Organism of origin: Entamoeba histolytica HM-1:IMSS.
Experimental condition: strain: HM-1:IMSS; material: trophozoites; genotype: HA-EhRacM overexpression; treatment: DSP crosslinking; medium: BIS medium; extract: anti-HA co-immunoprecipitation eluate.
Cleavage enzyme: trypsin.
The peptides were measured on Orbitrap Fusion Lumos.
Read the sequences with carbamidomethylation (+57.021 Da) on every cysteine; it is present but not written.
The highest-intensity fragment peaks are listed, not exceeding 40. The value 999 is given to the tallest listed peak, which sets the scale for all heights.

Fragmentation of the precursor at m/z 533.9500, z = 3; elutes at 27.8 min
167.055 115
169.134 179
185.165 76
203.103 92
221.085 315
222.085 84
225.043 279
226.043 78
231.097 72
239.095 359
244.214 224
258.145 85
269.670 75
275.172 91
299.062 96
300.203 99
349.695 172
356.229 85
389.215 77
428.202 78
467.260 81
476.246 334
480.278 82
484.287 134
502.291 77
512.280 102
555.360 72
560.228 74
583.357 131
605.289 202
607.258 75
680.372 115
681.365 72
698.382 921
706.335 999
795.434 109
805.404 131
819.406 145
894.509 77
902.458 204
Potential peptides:
- KVQQVDPVTESNQK (0.99)
Molecular formula: C67H114N20O25
Monoisotopic mass: 1598.8264 Da
Precursor error: +1.1 ppm
Explained intensity: 61%
Cleavages seen: 10 of 13
Protein match: Vacuolar protein sorting 35, putative (EHI_041950, C4M4G0)
Annotated peaks: y6 706.34 | b6 698.38 | y4 476.25 | y8 902.46 | y5 605.29 | b6²⁺ 349.70 | b4 484.29 | b5 583.36 | y7 805.40 | b6-H2O 680.37 | b7 795.43 | TE-CO internal 203.10 | y2 275.17 | y2-NH3 258.15 | b3 356.23 | b4-NH3 467.26 | y3 389.22 | b8 894.51 | TE internal 231.10 | a5 555.36